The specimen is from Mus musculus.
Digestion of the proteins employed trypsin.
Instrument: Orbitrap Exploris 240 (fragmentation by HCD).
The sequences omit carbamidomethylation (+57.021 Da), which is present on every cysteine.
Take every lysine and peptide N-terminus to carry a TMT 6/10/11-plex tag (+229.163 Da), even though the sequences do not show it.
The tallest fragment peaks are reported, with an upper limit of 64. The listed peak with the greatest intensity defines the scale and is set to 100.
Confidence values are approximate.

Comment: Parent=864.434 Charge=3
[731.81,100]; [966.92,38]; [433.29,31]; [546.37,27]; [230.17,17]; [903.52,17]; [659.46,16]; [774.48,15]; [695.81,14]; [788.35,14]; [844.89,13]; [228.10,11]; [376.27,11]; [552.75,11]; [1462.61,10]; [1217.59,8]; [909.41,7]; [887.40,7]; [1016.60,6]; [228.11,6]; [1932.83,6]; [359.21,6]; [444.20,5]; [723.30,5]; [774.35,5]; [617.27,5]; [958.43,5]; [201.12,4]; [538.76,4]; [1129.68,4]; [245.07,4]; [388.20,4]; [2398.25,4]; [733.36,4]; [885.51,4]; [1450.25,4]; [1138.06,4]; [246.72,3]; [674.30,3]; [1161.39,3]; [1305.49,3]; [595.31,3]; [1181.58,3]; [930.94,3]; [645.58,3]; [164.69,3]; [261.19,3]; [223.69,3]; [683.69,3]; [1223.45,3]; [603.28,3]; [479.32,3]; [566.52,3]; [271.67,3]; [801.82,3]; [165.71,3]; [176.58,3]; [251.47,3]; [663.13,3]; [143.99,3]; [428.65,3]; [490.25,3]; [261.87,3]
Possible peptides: {"EMEREAEENDLLEDILGK": 0.99}
PTMs: only the fixed ones
Molecular formula: C104[13C]8H185N25[15N]2O40S
Calculated monoisotopic mass: 2590.3202 Da
Intensity explained: 74%
From protein: Disks large-associated protein 2 (Dlgap2, Q8BJ42)
Species: Mus musculus
Observed mass: 2590.280 Da
Residues whose order the peaks leave open: E3-R4, E5-E7
Peak identities: y1 at 376.27 | y2 at 433.29 | y3 at 546.37 | y4 at 659.46 | y5 at 774.48 | y6 at 903.52 | y7 at 1016.60 | y8 at 1129.68 | b1 at 359.21 | b2 at 490.25 | b4 2+ at 388.20 | b7 2+ at 552.75 | b8 2+ at 617.27 | b9 2+ at 674.30 | b10 at 1462.61 | b10 2+ at 731.81 | b11 2+ at 788.35 | b12 2+ at 844.89 | b13 2+ at 909.41 | b14 at 1932.83 | b14 2+ at 966.92 | y6-H2O at 885.51 | b5-NH3 at 887.40 | b5-NH3 2+ at 444.20 | b6-NH3 at 958.43 | b10-NH3 2+ at 723.30 | int(ED) at 245.07 | whole tag at 230.17